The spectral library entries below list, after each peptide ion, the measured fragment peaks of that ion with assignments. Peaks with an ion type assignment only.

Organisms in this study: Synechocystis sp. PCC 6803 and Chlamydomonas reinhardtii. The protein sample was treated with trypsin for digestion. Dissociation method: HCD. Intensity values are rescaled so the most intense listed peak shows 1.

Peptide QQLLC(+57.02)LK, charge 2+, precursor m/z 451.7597
BEGIN PEAKS
129.102 (0.34) = y1-H2O+
130.086 (0.14) = y1-NH3+
133.043 (0.21) = imm C(cam)
147.112 (0.48) = y1+
239.113 (0.22) = b2-H2O+
240.097 (0.51) = b2-NH3+
246.127 (0.15) = int. LC(+57.02)-CO
260.197 (0.36) = y2+
274.121 (0.19) = int. LC(+57.02)
352.198 (0.13) = b3-H2O+
353.182 (0.27) = b3-NH3+
387.206 (0.15) = int. LLC(+57.02)
420.227 (0.79) = y3+
442.755 (1.00) = prec-H2O++
465.281 (0.33) = b4-H2O+
533.310 (0.72) = y4+
646.394 (0.58) = y5+
757.426 (0.18) = y6-NH3+
END PEAKS
Confidence in the match: firm

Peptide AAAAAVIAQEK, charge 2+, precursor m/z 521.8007
BEGIN PEAKS
143.081 (0.80) = b2+
214.119 (1.00) = b3+
285.156 (0.27) = b4+
475.250 (0.29) = y4+
588.333 (0.42) = y5+
687.402 (0.37) = y6+
758.431 (0.54) = y7+
829.479 (0.48) = y8+
END PEAKS
Confidence in the match: firm